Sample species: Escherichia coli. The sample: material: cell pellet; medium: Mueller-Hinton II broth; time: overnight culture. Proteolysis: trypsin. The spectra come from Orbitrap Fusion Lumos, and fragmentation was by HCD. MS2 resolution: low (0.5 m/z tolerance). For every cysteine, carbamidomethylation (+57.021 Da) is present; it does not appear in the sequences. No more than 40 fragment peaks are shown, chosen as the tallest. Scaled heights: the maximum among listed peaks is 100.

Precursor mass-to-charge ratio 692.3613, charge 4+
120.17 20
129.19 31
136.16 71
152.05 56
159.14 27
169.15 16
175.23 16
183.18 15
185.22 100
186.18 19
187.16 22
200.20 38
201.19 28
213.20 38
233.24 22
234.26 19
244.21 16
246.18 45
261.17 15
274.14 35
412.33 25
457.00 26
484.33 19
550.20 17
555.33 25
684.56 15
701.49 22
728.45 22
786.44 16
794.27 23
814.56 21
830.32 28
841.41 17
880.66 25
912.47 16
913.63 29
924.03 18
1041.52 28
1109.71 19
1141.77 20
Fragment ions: y4 484.33 | y5 +A 555.33 | b2 +LV 213.20 | b20 2+ 1141.77 | y1-H2O 129.19 | a2 185.22 | immonium Y 136.16 | immonium W 159.14
Call: LVSWYDNETGYSNKVLDLIAHISK isolated at M+1 (about even); LVSWYDNETGYSN[+0.9840]KVLDLIAHISK (less likely)
Measured neutral mass: 2765.416 Da (M+1 peak)